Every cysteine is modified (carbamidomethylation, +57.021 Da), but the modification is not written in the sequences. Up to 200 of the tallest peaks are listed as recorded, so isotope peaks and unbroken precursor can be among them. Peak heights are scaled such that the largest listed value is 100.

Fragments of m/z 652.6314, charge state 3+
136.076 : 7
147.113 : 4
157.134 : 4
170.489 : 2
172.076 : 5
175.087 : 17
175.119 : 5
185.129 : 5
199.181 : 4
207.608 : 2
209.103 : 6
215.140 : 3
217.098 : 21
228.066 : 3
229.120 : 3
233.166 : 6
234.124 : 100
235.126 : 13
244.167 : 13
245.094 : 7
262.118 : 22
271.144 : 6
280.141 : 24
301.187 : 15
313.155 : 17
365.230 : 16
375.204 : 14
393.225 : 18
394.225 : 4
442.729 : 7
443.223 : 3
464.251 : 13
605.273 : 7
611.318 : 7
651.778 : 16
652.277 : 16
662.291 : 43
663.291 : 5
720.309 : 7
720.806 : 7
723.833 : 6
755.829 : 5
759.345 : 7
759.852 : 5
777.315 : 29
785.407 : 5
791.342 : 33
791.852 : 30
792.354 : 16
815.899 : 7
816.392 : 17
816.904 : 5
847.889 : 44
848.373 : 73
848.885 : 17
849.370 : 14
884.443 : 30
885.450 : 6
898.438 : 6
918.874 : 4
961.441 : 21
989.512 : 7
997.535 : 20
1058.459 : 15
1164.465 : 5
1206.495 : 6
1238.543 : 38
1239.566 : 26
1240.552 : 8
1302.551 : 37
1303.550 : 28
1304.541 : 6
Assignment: NFIAAHPM[+15.9949]CGTEFYGPK
Assignment confidence: confident, 99%
Close rivals: none close
Chemical formula: C88H126N22O25S2
Theoretical neutral mass: 1954.8706 Da
Precursor mass error: +0.9 ppm
Bond coverage: 11 of 16
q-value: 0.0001
Neutral mass: 1954.872 Da
Residues whose order the peaks leave open: N1-F2, P7-C9, G10-E12
Labelled peaks: y1 = 147.113 | y2 = 244.167 | y3 = 301.187 | y4 = 464.251 | y5 = 611.318 | y11 = 1302.551 | y12++ = 720.309 | y13++ = 755.829 | y14++ = 791.342 | y15++ = 847.889 | b2 = 262.118 | b3 = 375.204 | b9 = 1058.459 | y13-CH4SO++ = 723.833 | y14-CH4SO++ = 759.345 | b2-NH3 = 245.094 | a2 = 234.124 | internal-AAH = 280.141 | internal-IAAH = 393.225 | imm Y = 136.076 | a2 iso1 = 235.126 | internal-IAAH iso1 = 394.225 | y12++ iso1 = 720.806 | y14-CH4SO++ iso1 = 759.852 | y11 iso1 = 1303.550
Apparently also in the isolation window: VGDKVEAGQIIADGPSMDR (3+), giving y1 = 175.119 | y5 = 605.273 | y6 = 662.291 | y9 = 961.441 | b10 = 997.535

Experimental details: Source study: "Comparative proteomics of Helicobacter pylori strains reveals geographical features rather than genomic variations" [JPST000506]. The sample: organism: Helicobacter pylori. The sample was digested using trypsin.